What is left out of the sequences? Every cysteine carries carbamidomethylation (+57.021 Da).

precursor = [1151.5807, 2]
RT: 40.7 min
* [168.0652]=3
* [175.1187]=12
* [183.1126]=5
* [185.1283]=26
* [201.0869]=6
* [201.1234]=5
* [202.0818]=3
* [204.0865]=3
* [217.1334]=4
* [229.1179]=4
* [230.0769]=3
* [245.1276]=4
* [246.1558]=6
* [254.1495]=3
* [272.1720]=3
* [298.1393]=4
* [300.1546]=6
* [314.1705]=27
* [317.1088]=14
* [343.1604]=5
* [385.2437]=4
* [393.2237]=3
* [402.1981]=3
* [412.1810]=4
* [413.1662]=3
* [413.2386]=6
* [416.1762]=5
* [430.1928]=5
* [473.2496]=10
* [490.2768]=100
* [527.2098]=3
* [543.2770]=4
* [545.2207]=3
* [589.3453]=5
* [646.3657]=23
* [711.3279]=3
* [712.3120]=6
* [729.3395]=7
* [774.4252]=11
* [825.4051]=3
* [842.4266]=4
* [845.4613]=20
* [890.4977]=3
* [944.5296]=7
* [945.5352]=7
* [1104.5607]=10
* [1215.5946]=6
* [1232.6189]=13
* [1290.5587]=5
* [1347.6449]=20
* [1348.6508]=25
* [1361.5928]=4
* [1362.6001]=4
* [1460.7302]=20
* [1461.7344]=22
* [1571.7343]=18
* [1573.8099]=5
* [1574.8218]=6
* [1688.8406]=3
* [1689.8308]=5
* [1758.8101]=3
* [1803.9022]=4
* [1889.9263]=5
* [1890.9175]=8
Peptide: LAEVSNDIIDQCVAQGVPFAR (prob. 0.99)
Molecular formula: C99H160N28O33S
Monoisotopic mass: 2301.1423 Da
Mass error: +2.0 ppm
Backbone bonds with an ion: 18 of 20
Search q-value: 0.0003
Measured neutral mass: 2301.147 Da
Peaks accounted for: 175.1187 y1+, 185.1283 b2+, 201.0869 int AE, 201.1234 int EV-CO, 202.0818 int SN, 217.1334 int PF-CO, 229.1179 int EV, 230.0769 int ND, 245.1276 int PF, 246.1558 y2+, 254.1495 int GVP, 300.1546 int AEV, 314.1705 b3+, 317.1088 int SND, 343.1604 int NDI, 385.2437 a4+, 393.2237 y3+, 413.2386 b4+, 416.1762 int VSND, 430.1928 int EVSN, 473.2496 y4-NH3+, 490.2768 y4+, 589.3453 y5+, 646.3657 y6+, 711.3279 b7-H2O+, 712.3120 b7-NH3+, 729.3395 b7+, 774.4252 y7+, 825.4051 b8-NH3+, 842.4266 b8+, 845.4613 y8+, 944.5296 y9+, 945.5352 y9+ iso1, 1104.5607 y10+, 1215.5946 y11-NH3+, 1232.6189 y11+, 1347.6449 y12+, 1348.6508 y12+ iso1, 1460.7302 y13+, 1461.7344 y13+ iso1, 1573.8099 y14+, 1574.8218 y14+ iso1, 1688.8406 y15+, 1689.8308 y15+ iso1, 1889.9263 y17+, 1890.9175 y17+ iso1

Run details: Enzymatic digestion was performed using trypsin. Fragment spectra were generated by HCD and measured on Q Exactive.